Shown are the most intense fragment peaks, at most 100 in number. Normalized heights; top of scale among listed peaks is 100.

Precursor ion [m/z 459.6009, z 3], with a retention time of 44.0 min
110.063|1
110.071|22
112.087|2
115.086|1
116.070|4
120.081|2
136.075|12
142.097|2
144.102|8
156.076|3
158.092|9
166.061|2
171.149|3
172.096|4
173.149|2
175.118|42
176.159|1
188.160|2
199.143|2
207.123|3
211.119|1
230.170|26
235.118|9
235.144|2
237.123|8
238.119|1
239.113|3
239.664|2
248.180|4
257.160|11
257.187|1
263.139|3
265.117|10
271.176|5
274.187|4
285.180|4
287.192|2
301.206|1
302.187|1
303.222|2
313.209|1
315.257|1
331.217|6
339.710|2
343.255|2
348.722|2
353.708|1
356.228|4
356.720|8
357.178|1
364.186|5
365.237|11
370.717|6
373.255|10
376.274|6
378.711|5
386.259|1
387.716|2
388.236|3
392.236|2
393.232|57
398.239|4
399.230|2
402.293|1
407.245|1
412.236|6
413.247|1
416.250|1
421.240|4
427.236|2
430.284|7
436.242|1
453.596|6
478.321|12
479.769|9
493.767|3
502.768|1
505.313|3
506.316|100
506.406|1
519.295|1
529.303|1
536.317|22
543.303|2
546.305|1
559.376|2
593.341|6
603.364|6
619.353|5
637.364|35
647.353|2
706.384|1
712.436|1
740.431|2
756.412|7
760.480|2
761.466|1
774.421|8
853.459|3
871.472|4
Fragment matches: [(175.118, "y1 +R"), (274.187, "y2 +V"), (373.255, "y3 +V"), (536.317, "y4 +Y"), (637.364, "y5 +T"), (774.421, "y6 +H"), (387.716, "y6²⁺"), (871.472, "y7 +P"), (436.242, "y7²⁺"), (393.232, "b1 +(tmt)-Y"), (506.316, "b2 +L"), (603.364, "b3 +P"), (740.431, "b4 +H"), (370.717, "b4²⁺"), (421.240, "b5²⁺ +T"), (502.768, "b6²⁺ +Y"), (158.092, "y1-NH3"), (257.160, "y2-NH3"), (356.228, "y3-NH3"), (519.295, "y4-NH3"), (619.353, "y5-H2O"), (756.412, "y6-H2O"), (378.711, "y6-H2O²⁺"), (853.459, "y7-H2O"), (427.236, "y7-H2O²⁺"), (412.236, "b5-H2O²⁺"), (493.767, "b6-H2O²⁺"), (543.303, "b7-H2O²⁺"), (365.237, "a1"), (478.321, "a2"), (712.436, "a4"), (453.596, "precursor-H2O³⁺"), (171.149, "int. VV-CO"), (199.143, "int. VV"), (207.123, "int. PH-CO"), (211.119, "int. HT-CO"), (235.118, "int. PH"), (235.144, "int. YV-CO"), (237.123, "int. TY-CO"), (239.113, "int. HT"), (263.139, "int. YV"), (265.117, "int. TY"), (364.186, "int. TYV"), (110.071, "imm H"), (112.087, "imm R-NH3"), (136.075, "imm Y"), (230.170, "cleaved tag")]
Top candidate: (tmt)-YLPHTYVVR (confidence 99%)
Modified residues: a TMT 6/10/11-plex tag on the N-terminus
Formula: C63[13C]4H102N15[15N]O15
Matched intensity: 78%
Protein match: Integral membrane protein 2A (Itm2a, Q61500)
Protein positions: 188-196
Measured neutral mass: 1375.781 Da
Stretches of unproven order: none

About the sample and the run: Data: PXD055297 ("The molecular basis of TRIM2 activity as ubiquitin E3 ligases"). The study covers Homo sapiens and Mus musculus. Lysis, reduction/alkylation, SP3 trypsin digestion, TMT isobaric labelling, pooling, offline high pH reversed-phase fractionation; nanoLC C18 with DDA on Orbitrap Fusion Lumos, positive mode. Enzyme: trypsin. Fragmentation: HCD.